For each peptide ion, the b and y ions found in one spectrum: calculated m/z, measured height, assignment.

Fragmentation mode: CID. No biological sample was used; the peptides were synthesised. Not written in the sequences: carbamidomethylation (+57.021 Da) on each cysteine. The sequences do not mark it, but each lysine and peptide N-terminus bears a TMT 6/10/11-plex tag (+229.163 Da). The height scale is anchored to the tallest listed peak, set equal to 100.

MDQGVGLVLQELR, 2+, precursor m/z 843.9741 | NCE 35
476.238   100 = b2;
1211.711   82 = y11;
927.562   39 = y8;
1029.560   39 = b8;
930.492   33 = b7;
1399.745   31 = b11;
760.386   29 = b5;
1083.652   29 = y10;
1326.738   27 = y12;
817.408   23 = b6;
661.318   21 = b4;
1142.644   20 = b9;
288.203   19 = y2;
658.388   17 = y5;
604.296   15 = b3;
361.211   13 = b1;
757.457   13 = y6;
1512.829   13 = b12;
1270.703   12 = b10;
1026.631   9 = y9;
545.304   7 = y4;
870.541   7 = y7;
379.232   3 = y6²⁺;
417.246   3 = y3

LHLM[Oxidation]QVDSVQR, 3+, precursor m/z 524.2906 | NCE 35
604.305   100 = y5;
480.313   83 = b2;
370.720   61 = b4²⁺;
434.749   59 = b5²⁺;
489.278   53 = y4;
831.432   46 = y7;
703.373   44 = y6;
593.397   36 = b3;
484.283   34 = b6²⁺;
297.202   25 = b3²⁺;
402.246   24 = y3;
541.797   17 = b7²⁺;
546.279   15 = y9²⁺;
740.433   12 = b4;
343.254   10 = b1;
240.660   7 = b2²⁺;
585.313   7 = b8²⁺;
303.178   5 = y2;
978.467   5 = y8;
175.119   3 = y1;
416.220   3 = y7²⁺;
698.876   2 = b10²⁺

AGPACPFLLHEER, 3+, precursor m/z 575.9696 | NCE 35
686.349   100 = b5;
520.780   78 = y8²⁺;
711.874   66 = b11²⁺;
683.347   64 = y5;
526.319   46 = b4;
433.204   35 = y3;
796.431   32 = y6;
1040.552   32 = y8;
304.162   29 = y2;
776.395   29 = b12²⁺;
358.229   22 = b2;
217.106   20 = y3²⁺;
930.471   20 = b7;
647.352   19 = b10²⁺;
285.635   15 = y4²⁺;
684.840   14 = y11²⁺;
398.719   11 = y6²⁺;
342.177   9 = y5²⁺;
713.351   9 = y12²⁺;
943.500   8 = y7;
600.795   7 = y9²⁺;
1043.555   7 = b8;
1156.639   7 = b9;
175.119   4 = y1;
472.253   4 = y7²⁺;
301.207   3 = b1

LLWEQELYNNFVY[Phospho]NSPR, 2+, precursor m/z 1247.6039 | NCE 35
1190.499   100 = y9;
1028.561   43 = b6;
1141.646   41 = b7;
771.460   30 = b4;
1353.562   28 = y10;
1304.709   27 = b8;
716.276   23 = y5;
456.338   21 = b2;
899.519   20 = b5;
1418.752   19 = b9;
1466.646   19 = y11;
1076.456   18 = y8;
642.418   17 = b3;
962.413   16 = y7;
1778.932   12 = b12;
815.345   11 = y6;
1679.863   11 = b11;
1532.795   10 = b10;
473.247   7 = y4;
1595.689   5 = y12;
1852.790   3 = y14;
733.827   2 = y11²⁺;
798.348   2 = y12²⁺;
359.204   1 = y3;
1019.938   1 = y15²⁺